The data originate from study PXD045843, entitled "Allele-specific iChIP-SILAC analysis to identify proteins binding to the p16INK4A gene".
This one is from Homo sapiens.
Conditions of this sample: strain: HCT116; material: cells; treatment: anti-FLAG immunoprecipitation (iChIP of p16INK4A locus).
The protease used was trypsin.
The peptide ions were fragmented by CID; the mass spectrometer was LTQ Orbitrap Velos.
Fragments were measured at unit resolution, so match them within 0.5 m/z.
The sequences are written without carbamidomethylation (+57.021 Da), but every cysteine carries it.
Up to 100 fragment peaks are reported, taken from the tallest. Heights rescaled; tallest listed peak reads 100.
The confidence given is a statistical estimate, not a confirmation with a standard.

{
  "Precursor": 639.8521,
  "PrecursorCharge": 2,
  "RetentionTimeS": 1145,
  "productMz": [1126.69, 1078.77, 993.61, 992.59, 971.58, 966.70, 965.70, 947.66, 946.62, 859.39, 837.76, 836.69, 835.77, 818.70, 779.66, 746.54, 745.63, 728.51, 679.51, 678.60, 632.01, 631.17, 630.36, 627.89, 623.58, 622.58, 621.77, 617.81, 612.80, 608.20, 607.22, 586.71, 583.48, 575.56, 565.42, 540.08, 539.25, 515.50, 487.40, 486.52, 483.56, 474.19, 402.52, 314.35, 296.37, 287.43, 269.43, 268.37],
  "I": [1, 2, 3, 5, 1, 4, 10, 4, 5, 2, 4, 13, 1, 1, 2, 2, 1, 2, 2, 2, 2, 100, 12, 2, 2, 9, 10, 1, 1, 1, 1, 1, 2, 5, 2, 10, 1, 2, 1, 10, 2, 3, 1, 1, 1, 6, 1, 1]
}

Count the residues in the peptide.
Its length is 11 residues.

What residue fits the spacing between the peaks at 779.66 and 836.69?
A residue mass of 57.02, that of glycine (G), matches the observed gap of 57.03.

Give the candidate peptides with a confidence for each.
EAIEGTYIDK(+6.02)K(+6.02), 0.99

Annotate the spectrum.
y2 (287.43), y8++ (483.56), y4 (515.50), y9++ (540.08), y10++ (575.56), p-H2O++ (631.17), y5 (678.60), y6 (779.66), y7 (836.69), y7 M+1 (837.76), y8 (965.70), y8 M+1 (966.70), b9 (992.59), b9 M+1 (993.61), b10 (1126.69)